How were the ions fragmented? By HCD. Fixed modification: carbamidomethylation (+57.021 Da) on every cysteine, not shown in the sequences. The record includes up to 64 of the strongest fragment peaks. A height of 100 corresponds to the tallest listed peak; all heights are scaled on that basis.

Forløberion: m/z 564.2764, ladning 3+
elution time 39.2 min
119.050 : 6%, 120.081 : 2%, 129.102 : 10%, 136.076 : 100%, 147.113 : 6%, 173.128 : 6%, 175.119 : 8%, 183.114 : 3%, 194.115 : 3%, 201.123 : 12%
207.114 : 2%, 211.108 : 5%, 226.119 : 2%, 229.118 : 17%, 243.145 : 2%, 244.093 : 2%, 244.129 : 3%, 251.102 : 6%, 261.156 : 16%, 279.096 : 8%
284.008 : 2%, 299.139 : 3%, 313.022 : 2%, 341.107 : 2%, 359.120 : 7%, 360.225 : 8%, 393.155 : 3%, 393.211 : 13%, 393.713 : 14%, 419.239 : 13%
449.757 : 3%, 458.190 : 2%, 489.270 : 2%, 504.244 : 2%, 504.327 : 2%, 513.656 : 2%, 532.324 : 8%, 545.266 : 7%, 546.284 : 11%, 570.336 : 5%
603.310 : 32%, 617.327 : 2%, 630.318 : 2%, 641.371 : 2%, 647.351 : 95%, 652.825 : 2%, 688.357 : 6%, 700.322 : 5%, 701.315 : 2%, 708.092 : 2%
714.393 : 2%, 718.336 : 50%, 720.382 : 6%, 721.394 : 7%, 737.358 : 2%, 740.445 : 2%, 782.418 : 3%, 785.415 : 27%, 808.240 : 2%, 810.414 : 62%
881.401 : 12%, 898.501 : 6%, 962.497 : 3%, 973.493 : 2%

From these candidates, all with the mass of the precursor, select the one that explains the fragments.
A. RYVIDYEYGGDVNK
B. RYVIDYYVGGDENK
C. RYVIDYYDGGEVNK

C - RYVIDYYDGGEVNK.

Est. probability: 0.99
Peak assignments:
ion	m/z
y(1)	147.113
y(2)	261.156
y(3)	360.225
y(4)	489.270
y(5)	546.284
y(6)	603.310
y(7)	718.336
y(8)	881.401
b(3)	419.239
b(4)	532.324
b(5)	647.351
b(6)	810.414
y(1)-H2O	129.102
y(2)-H2O	243.145
y(2)-NH3	244.129
y(7)-H2O	700.322
y(7)-NH3	701.315
b(5)-NH3	630.318
a(4)	504.327
a(6)	782.418
internal-ID-CO	201.123
internal-ID	229.118
internal-GGE	244.093
internal-DY-CO	251.102
internal-DY	279.096
internal-DGGE	359.120
immonium Y	136.076